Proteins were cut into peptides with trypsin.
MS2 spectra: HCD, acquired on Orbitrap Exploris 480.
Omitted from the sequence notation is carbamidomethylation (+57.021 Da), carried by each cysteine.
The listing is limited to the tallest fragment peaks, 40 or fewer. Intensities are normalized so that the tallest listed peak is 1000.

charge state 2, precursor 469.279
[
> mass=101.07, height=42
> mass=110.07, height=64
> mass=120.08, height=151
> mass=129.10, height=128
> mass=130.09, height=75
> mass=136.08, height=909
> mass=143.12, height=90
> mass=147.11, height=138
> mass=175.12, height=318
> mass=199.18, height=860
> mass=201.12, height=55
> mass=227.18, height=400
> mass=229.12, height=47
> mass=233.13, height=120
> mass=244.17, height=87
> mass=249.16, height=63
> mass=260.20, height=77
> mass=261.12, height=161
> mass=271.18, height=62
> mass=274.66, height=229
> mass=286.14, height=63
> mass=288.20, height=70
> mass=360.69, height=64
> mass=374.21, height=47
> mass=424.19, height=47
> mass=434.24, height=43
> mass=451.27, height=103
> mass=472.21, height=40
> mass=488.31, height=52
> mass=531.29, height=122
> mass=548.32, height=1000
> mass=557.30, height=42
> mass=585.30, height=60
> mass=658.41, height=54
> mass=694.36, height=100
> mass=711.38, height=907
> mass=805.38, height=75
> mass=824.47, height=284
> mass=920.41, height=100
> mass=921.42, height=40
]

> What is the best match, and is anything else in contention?
ILYPYLR
Posterior probability: 99%

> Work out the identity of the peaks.
136.08 is Imm-Y, 175.12 is y1, 199.18 is a2, 227.18 is b2, 233.13 is internal-YP-CO, 261.12 is internal-YP, 271.18 is y2-NH3, 274.66 is y4++, 288.20 is y2, 374.21 is internal-LYP, 424.19 is internal-YPY, 434.24 is y3-NH3, 451.27 is y3, 531.29 is y4-NH3, 548.32 is y4, 694.36 is y5-NH3, 711.38 is y5, 824.47 is y6

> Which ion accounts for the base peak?
Peak at m/z 548.32, assigned y4: the last 4 residues (PYLR), charge 1+.

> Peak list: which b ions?
b2.

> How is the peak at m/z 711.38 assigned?
The signal at m/z 711.38 is annotated y5: the last 5 residues (YPYLR), charge 1+.